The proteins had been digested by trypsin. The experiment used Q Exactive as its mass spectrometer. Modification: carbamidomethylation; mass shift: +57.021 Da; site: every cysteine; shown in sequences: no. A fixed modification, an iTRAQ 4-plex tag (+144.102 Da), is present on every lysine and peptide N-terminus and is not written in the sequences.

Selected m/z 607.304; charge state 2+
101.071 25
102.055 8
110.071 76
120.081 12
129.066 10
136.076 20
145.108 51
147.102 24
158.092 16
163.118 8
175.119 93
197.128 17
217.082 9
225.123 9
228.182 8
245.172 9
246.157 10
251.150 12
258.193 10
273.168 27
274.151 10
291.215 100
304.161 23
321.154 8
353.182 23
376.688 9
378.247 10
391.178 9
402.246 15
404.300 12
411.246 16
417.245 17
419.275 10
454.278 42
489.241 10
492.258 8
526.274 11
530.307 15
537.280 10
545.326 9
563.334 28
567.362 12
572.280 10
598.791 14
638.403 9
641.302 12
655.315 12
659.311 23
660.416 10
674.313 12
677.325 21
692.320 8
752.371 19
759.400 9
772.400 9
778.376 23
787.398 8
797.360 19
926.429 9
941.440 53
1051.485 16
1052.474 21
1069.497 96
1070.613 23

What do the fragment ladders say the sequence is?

Charge 2+ and m/z 607.304 put the neutral mass of the precursor at 1212.593 Da.

With water plus a proton (19.018) as the starting point, the y ladder from the C-terminus reads:
y1 175.119: +156.101 = R
y2 304.161: +129.042 = E
y3 417.245: +113.084 = L/I
y5 677.325: +260.080 = a gap (could be E + M, in either order)
y6 778.376: +101.051 = T
y7 941.440: +163.064 = Y
Going from the last y ion to the whole peptide (MH+): 272.16 = Q with the terminal +144.10

Starting from a proton (1.007), the b series reads from the N-terminus:
b1 273.168: +272.161 = Q with the terminal +144.10
b3 537.280: +264.112 = a gap (could be T + Y, in either order)
b5 797.360: +260.080 = a gap (could be E + M, in either order)
Beyond the last b ion, up to the whole peptide (MH+, less water): 398.23 = unidentified residues

Putting the steps together: QYT[gap 260.080]LER. This is not a full sequence. I and L are not distinguished.

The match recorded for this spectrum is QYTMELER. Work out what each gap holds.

Gap 260.080 -> ME (260.083)
The peptide's calculated mass is 1212.593 Da.

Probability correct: 99%
Peak identities:
- y1+, 175.119
- y2+, 304.161
- y3+, 417.245
- y5+, 677.325
- y6+, 778.376
- y7+, 941.440
- b1+, 273.168
- b3+, 537.280
- b5+, 797.360
- y1-NH3+, 158.092
- a1+, 245.172
- precursor-NH3++, 598.791
- imm. Q, 101.071
- imm. E, 102.055
- imm. Y, 136.076
- cleaved tag, 145.108